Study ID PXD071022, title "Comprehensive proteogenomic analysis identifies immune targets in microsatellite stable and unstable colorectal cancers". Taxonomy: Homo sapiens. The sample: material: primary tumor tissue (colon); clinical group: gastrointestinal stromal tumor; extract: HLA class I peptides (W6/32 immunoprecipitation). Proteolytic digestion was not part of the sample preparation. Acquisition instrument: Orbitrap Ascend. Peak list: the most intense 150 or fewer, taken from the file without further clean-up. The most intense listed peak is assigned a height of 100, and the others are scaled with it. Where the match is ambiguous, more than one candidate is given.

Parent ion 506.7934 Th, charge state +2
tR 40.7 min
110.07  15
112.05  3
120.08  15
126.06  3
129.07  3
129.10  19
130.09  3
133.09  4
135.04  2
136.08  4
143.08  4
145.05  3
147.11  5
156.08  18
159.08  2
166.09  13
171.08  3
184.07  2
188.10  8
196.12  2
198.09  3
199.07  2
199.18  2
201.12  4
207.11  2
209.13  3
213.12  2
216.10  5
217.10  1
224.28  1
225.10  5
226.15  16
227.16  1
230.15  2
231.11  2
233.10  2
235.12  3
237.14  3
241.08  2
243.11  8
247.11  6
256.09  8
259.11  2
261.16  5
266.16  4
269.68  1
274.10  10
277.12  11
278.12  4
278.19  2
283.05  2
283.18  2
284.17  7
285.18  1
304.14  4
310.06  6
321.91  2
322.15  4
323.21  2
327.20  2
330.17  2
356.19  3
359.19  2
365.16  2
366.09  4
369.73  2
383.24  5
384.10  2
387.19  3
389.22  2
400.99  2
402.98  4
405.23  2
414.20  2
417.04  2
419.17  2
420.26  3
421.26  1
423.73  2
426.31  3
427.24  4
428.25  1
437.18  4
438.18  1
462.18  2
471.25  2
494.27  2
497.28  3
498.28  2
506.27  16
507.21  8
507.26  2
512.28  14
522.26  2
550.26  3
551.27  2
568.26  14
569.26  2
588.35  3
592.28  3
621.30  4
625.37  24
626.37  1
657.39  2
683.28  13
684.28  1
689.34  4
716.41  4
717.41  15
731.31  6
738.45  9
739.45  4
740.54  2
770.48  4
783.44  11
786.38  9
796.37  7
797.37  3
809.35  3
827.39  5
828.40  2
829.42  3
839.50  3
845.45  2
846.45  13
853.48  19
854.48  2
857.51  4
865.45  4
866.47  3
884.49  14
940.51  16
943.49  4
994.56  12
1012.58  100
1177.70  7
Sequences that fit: {"KTSNLLLSH": "fairly high, 90%"}
Calculated monoisotopic mass: 1011.5713 Da | Precursor mass error: +0.9 ppm | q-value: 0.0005 | Precursor neutral mass: 1011.572 Da | Order not shown by the fragments: S3-L6
Ions assigned: 110.07 is H immonium, 156.08 is y1, 207.11 is b4-H2O²⁺, 213.12 is b2-NH3, 225.10 is y2-H2O, 230.15 is b2, 243.11 is y2, 356.19 is y3, 414.20 is b4-NH3, 657.39 is b6, 770.48 is b7, 783.44 is y7, 839.50 is b8-H2O, 857.51 is b8, 866.47 is y8-H2O, 884.49 is y8, 1012.58 is parent